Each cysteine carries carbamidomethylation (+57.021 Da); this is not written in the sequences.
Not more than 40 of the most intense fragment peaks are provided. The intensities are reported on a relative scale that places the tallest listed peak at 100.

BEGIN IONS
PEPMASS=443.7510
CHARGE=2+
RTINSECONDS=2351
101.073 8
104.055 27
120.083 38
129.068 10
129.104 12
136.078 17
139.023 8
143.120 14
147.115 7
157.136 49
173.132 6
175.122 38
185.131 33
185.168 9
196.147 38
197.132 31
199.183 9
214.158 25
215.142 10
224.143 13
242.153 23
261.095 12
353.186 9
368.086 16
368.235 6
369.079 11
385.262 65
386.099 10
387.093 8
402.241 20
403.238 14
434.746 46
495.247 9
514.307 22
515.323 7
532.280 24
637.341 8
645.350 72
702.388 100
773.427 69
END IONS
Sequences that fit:
1) QIMEPLR, fairly confident
Mods: none
Elemental formula: C38H67N11O11S
Monoisotopic mass: 885.4742 Da
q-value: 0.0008
Protein match: ABC transporter ATP-binding protein (oppD, A0A1D2K3E4)
Species: Brochothrix thermosphacta
Precursor neutral mass: 885.487 Da
Peak identities: 101.073 a1, 104.055 Imm-M, 175.122 y1, 214.158 a2, 224.143 b2-H2O, 242.153 b2, 368.235 y3-NH3, 385.262 y3, 434.746 precursor-H2O++, 514.307 y4, 645.350 y5

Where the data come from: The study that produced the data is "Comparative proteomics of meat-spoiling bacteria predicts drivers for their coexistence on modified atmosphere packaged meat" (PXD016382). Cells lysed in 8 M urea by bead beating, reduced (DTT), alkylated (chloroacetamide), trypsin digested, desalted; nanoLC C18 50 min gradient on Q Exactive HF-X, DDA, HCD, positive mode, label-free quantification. Recorded for this sample: material: bacterial cells; medium: meat simulation medium; time: exponential growth phase. Digestion was done with trypsin. Instrument and fragmentation method: Q Exactive HF-X, HCD.